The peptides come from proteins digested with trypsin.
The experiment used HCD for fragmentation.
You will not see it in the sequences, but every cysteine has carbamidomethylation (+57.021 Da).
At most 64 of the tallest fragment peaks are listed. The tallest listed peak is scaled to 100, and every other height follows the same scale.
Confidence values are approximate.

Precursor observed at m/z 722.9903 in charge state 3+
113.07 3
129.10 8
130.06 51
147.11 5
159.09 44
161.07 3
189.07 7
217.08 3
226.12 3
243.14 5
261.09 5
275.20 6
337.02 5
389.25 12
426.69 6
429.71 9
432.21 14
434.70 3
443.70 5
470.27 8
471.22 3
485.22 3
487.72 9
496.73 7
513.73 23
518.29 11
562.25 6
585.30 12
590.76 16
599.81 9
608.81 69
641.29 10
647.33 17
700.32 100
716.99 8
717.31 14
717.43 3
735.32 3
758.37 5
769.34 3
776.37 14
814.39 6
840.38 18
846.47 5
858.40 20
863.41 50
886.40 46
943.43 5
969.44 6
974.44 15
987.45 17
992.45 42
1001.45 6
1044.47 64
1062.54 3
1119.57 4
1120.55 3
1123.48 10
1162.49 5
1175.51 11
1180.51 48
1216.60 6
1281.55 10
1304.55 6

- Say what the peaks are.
  y1+ +K 147.11, y2+ +K 275.20, y3+ +N 389.25, y4+ +E 518.29, y5+ +E 647.33, y6+ +E 776.37, y7+ +S 863.41, y7++ 432.21, y8+ +E 992.45, y8++ 496.73, y9+ +M 1123.48, y9++ 562.25, y10+ +G 1180.51, y10++ 590.76, y11+ +T 1281.55, y11++ 641.29, b4+ 470.27, b5+ +D 585.30, b6+ +D 700.32, b7+ +W 886.40, b7++ 443.70, b8+ +T 987.45, b9+ +G 1044.47, b10+ +M 1175.51, b11+ +E 1304.55, y1-H2O+ 129.10, y6-H2O+ 758.37, y8-H2O+ 974.44, y8-H2O++ 487.72, y10-H2O+ 1162.49, b7-H2O++ 434.70, b8-H2O+ 969.44, b8-H2O++ 485.22, b9-H2O++ 513.73, p-H2O+++ 716.99, p-NH3+++ 717.31, int. GM-CO 161.07, int. GM 189.07, int. ES 217.08, int. NK 243.14, int. ME 261.09, immonium W 159.09

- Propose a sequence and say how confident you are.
  RLAEDDWTGMESEEENKK, 99%